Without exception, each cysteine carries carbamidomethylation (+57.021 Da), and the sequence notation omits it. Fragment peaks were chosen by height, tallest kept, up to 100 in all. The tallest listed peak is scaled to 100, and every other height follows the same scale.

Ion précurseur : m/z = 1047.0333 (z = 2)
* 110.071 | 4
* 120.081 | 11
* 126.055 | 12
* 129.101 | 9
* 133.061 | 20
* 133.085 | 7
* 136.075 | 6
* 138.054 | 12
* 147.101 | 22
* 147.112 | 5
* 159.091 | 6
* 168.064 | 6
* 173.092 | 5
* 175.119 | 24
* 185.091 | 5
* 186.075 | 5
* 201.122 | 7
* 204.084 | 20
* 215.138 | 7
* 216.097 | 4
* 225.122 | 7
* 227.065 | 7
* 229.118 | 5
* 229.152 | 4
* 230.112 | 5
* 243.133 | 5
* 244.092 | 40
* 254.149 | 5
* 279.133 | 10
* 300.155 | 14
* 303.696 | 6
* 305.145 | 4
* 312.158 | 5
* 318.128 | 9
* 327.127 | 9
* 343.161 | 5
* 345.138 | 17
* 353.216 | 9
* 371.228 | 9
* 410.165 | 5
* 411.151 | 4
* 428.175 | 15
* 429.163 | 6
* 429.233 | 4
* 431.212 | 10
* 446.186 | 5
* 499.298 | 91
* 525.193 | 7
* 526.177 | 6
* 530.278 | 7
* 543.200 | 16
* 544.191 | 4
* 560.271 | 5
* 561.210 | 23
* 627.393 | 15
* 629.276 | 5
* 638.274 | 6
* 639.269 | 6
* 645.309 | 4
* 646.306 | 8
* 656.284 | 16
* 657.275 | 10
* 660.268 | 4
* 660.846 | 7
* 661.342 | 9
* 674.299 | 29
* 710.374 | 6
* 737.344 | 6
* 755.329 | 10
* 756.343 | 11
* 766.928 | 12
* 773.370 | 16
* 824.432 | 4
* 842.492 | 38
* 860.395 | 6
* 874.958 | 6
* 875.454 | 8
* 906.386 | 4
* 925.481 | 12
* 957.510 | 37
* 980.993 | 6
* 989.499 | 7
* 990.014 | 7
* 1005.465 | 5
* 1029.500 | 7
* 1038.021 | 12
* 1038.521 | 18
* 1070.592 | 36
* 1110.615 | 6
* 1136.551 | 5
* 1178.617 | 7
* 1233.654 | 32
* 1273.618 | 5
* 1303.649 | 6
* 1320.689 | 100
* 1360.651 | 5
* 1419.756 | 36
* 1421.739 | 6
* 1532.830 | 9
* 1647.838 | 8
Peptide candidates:
1. DQTTDLVSYIDSQKPQVR - 0.99
Error: +4.0 ppm
Explained intensity: 70%
Precursor neutral mass: 2092.052 Da
Residues whose order the peaks leave open: S12-Q13, P15-V17
Interpreted peaks: y(1) = 175.119 | y(4) = 499.298 | y(5) = 627.393 | y(7) = 842.492 | y(8) = 957.510 | y(9) = 1070.592 | y(10) = 1233.654 | y(11) = 1320.689 | y(11)²⁺ = 660.846 | y(12) = 1419.756 | y(12)²⁺ = 710.374 | y(13) = 1532.830 | y(13)²⁺ = 766.928 | y(14) = 1647.838 | y(14)²⁺ = 824.432 | y(15)²⁺ = 874.958 | y(16)²⁺ = 925.481 | y(17)²⁺ = 989.499 | b(2) = 244.092 | b(3) = 345.138 | b(4) = 446.186 | b(5) = 561.210 | b(6) = 674.299 | b(7) = 773.370 | b(8) = 860.395 | b(10) = 1136.551 | y(11)-NH3 = 1303.649 | y(17)-NH3²⁺ = 980.993 | b(2)-NH3 = 227.065 | b(3)-H2O = 327.127 | b(4)-H2O = 428.175 | b(4)-NH3 = 429.163 | b(5)-H2O = 543.200 | b(5)-NH3 = 544.191 | b(6)-H2O = 656.284 | b(6)-NH3 = 657.275 | b(7)-NH3 = 756.343 | b(9)-H2O = 1005.465 | a(2) = 216.097 | a(6) = 646.306 | precursor-H2O²⁺ = 1038.021 | precursor-NH3²⁺ = 1038.521 | internal-DL-CO = 201.122 | internal-DL = 229.118 | internal-QT = 230.112 | internal-TTD = 318.128 | internal-TDLV = 429.233 | internal-TTDL = 431.212 | immonium Y = 136.075 | y(11)²⁺+i = 661.342 | y(15)²⁺+i = 875.454

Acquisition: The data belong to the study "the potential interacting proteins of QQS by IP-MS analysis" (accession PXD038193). The sample comes from Arabidopsis thaliana. The sample: material: anthers; time: flower stage 12-15; genotype: QQS overexpression (35S:QQS-Flag); extract: anti-FLAG immunoprecipitation. Proteins were cut into peptides with trypsin. Instrument: LTQ (fragmentation by HCD).